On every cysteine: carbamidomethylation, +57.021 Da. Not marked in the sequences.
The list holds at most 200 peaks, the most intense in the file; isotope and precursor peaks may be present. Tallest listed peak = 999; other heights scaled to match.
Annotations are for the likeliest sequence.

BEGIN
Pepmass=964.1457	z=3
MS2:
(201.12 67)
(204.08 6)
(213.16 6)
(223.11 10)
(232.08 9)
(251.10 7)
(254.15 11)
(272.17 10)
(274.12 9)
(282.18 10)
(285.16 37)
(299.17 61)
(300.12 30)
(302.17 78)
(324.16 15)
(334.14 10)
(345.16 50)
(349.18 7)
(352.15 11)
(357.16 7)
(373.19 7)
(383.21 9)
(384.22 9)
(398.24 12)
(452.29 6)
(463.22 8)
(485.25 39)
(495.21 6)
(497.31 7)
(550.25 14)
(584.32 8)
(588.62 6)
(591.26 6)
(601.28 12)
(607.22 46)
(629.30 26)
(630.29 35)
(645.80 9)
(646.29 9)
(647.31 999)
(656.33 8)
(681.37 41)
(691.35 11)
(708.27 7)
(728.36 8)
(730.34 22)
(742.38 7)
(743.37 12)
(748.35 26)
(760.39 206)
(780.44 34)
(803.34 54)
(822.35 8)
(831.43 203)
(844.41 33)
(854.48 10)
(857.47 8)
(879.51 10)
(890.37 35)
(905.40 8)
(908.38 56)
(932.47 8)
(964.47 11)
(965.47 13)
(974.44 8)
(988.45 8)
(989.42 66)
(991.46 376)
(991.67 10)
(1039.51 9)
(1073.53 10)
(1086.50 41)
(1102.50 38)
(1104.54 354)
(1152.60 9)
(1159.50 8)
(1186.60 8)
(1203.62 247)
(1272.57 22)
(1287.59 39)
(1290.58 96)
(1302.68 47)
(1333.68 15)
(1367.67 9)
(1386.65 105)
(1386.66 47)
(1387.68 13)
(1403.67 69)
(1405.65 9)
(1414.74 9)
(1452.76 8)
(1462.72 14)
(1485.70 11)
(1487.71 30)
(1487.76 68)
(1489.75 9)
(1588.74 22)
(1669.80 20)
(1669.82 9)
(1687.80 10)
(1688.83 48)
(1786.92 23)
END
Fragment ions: y_3 349.18, y_4 463.22, y_5 550.25, y_6 647.31, y_6++ 324.16, y_7 760.39, y_8 831.43, y_9 991.46, y_10 1104.54, y_11 1203.62, y_12 1302.68, y_14 1487.76, y_16 1786.92, b_2 201.12, b_3 302.17, b_6 601.28, b_7 748.35, b_8 908.38, b_11 1290.58, b_12 1403.67, b_14 1588.74, b_15 1687.80, y_4-H2O++ 223.11, y_6-H2O 629.30, y_6-NH3 630.29, y_7-H2O 742.38, y_7-NH3 743.37, y_9-NH3 974.44, y_11-NH3 1186.60, b_7-H2O 730.34, b_8-H2O 890.37, b_10-H2O 1086.50, b_11-H2O 1272.57, b_15-H2O 1669.80, int. CA-CO 204.08, int. VL 213.16, int. CA 232.08, int. LC 274.12, int. ALP 282.18, int. GQV 285.16, int. LGQ 299.17, int. PSD 300.12, int. LCA 345.16, int. CPV 357.16, int. PVW 383.21, int. GQVV 384.22, int. LGQV 398.24, int. WLGQ 485.25, int. PSDFC 607.22, int. PVWLGQ 681.37
Potential peptides:
1. SLTPSDFCPVWLGQVVLCALPSNSSR (0.99)
PTMs: only the fixed ones
Chemical formula: C127H200N34O39S2
Intensity explained: 81%
Bond coverage: 18 of 25
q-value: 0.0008
Protein match: Uncharacterized protein (NEMVEDRAFT_v1g103525, A7S3X4)
Protein's organism: Nematostella vectensis
Neutral mass: 2889.415 Da
Residues the ladder does not order: S1-L2, P4-D6, P9-V10, G13-Q14, S24-R26

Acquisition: Material from Nematostella vectensis was analysed. Digestion protease: trypsin. Acquisition was done on Q Exactive. These are deconvoluted peaks, so an ion of higher charge, the precursor included, can appear at its 1+ m/z.